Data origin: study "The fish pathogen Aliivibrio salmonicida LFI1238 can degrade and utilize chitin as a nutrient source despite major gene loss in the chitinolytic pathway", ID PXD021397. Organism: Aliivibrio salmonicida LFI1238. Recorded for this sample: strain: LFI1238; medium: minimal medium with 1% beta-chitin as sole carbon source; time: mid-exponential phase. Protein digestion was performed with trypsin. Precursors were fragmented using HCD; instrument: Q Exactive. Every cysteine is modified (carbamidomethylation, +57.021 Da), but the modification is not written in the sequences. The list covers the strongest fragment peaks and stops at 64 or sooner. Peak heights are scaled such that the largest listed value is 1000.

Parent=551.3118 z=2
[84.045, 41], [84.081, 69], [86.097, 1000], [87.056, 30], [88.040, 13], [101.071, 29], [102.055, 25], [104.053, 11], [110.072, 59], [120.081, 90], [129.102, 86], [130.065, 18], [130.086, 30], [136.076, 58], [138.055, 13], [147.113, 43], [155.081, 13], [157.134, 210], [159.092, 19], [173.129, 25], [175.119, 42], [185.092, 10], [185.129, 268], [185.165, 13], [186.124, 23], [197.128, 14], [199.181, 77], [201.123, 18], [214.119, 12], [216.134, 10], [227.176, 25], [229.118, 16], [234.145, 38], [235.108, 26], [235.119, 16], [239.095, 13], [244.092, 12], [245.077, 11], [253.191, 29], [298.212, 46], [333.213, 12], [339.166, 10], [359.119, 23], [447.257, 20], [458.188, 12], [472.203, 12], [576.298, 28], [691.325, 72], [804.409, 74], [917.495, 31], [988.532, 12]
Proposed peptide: IAILDENVSK
Chance of being right: 99%
Elemental formula: C48H84N12O17
Precursor error: +1.2 ppm
Protein match: Threonine--tRNA ligase (thrS, B6EN34)
Residues: 157-166
Species: Aliivibrio salmonicida
Neutral mass: 1100.609 Da
Order not shown by the fragments: none
Interpreted peaks:
[84.045, 41] Imm-E-H2O, [84.081, 69] Imm-K-NH3, [86.097, 1000] Imm-L/I, [87.056, 30] Imm-N, [88.040, 13] Imm-D, [101.071, 29] unassigned, [102.055, 25] Imm-E, [104.053, 11] unassigned, [110.072, 59] unassigned, [120.081, 90] unassigned, [129.102, 86] y1-H2O, [130.065, 18] unassigned, [130.086, 30] y1-NH3, [136.076, 58] unassigned, [138.055, 13] unassigned, [147.113, 43] y1, [155.081, 13] unassigned, [157.134, 210] a2, [159.092, 19] unassigned, [173.129, 25] unassigned, [175.119, 42] unassigned, [185.092, 10] unassigned, [185.129, 268] b2, [185.165, 13] unassigned, [186.124, 23] int. NV-CO, [197.128, 14] unassigned, [199.181, 77] int. IL-CO, [201.123, 18] int. LD-CO, [214.119, 12] int. NV, [216.134, 10] y2-H2O, [227.176, 25] int. IL, [229.118, 16] int. LD, [234.145, 38] y2, [235.108, 26] unassigned, [235.119, 16] unassigned, [239.095, 13] unassigned, [244.092, 12] int. EN, [245.077, 11] int. DE, [253.191, 29] unassigned, [298.212, 46] b3, [333.213, 12] y3, [339.166, 10] unassigned, [359.119, 23] int. DEN, [447.257, 20] y4, [458.188, 12] int. DENV, [472.203, 12] int. LDEN, [576.298, 28] y5, [691.325, 72] y6, [804.409, 74] y7, [917.495, 31] y8, [988.532, 12] y9